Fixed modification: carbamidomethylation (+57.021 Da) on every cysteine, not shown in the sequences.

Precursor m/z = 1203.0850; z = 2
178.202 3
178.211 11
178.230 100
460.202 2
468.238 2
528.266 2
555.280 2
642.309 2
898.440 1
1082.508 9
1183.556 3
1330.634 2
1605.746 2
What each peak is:
468.238	y4
555.280	y5
642.309	y6
1082.508	y12
1183.556	y13
1330.634	y14
1605.746	y17
460.202	b5
Putative peptide: SSGDLLLNGAFFTPSGGAASSSYAK - 0.90
Theoretical neutral mass: 2404.1547 Da; Error: +0.3 ppm; Cleavages seen: 8 of 24; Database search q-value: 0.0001; Stretches of unproven order: S1-L5, L6-N8, G9-F11, P14-A19, S22-K25

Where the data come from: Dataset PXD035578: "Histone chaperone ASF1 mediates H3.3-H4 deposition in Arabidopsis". organism=Arabidopsis thaliana. Sample conditions: strain: Col-0; method: IP-MS, 140 min gradient, Orbitrap. Digest: trypsin. Precursor fragmentation: HCD.